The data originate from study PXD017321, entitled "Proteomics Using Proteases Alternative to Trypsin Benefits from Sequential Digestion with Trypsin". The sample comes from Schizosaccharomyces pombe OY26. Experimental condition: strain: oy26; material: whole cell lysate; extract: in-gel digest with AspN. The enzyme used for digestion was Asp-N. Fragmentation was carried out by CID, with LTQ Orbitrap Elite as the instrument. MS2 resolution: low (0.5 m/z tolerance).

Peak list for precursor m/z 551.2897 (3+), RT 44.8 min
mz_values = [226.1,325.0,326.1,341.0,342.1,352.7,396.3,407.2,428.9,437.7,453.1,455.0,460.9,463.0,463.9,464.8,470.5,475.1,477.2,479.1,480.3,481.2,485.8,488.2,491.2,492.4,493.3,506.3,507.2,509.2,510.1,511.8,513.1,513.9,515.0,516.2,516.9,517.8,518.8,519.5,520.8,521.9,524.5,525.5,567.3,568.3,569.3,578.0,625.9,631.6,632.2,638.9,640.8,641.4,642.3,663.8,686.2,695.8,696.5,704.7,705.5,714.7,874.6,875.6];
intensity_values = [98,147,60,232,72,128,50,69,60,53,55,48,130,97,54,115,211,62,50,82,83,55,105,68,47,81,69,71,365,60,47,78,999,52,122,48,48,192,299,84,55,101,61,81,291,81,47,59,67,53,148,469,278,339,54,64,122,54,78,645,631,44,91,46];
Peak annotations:
352.7 → y6^2+
470.5 → y13^3+
480.3 → y4
513.1 → y14^3+
567.3 → y5
568.3 → y5 M+1
640.8 → y12^2+
704.7 → y6 or y13^2+
874.6 → y8
875.6 → y8 M+1
Possible sequences: {"DKKGSYVGIHSTGFR": "99%"}
PTMs: none | Mass error: -0.3 ppm | Share of listed intensity explained: 32% | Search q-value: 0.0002 | Order not fixed by the main ion series: G4-V7, G8-I9, T12-R15